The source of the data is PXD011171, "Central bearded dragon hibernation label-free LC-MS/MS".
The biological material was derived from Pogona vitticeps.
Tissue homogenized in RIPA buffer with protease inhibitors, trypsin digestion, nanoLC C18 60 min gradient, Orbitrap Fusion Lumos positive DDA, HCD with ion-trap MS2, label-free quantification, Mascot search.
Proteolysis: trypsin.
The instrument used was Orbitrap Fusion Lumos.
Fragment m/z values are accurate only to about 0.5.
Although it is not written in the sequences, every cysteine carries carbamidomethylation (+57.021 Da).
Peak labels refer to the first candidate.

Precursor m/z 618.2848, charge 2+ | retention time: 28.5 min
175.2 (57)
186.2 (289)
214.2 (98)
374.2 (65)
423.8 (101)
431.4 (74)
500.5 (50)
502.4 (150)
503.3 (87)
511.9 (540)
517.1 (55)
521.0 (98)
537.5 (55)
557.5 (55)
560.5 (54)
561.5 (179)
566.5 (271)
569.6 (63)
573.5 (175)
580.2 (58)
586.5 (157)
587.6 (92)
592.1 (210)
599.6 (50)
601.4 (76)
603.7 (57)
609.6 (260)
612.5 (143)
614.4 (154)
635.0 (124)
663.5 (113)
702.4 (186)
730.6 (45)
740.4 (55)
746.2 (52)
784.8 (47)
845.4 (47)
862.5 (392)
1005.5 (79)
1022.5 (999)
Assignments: [(175.2, "y1"), (431.4, "y3"), (502.4, "y4"), (573.5, "y5"), (702.4, "y6"), (862.5, "y7"), (1022.5, "y8"), (511.9, "y8^2"), (561.5, "y9^2"), (214.2, "b2"), (374.2, "b3"), (845.4, "y7-NH3"), (1005.5, "y8-NH3"), (517.1, "b4-NH3"), (186.2, "a2"), (609.6, "precursor-H2O^2")]
Candidate peptides:
1) NVCCEAAQKR (firm)
Modifications: only the fixed ones; Chemical formula: C47H82N18O17S2; Monoisotopic mass: 1234.5547 Da; Error: +0.3 ppm; Intensity explained: 62%; Bonds covered: 8 of 9; Source protein: Ribulose-phosphate 3-epimerase (RPE, A0A6J0SNA4); Location: 215-224; Measured neutral mass: 1234.555 Da; Residues the ladder does not order: Q8-K9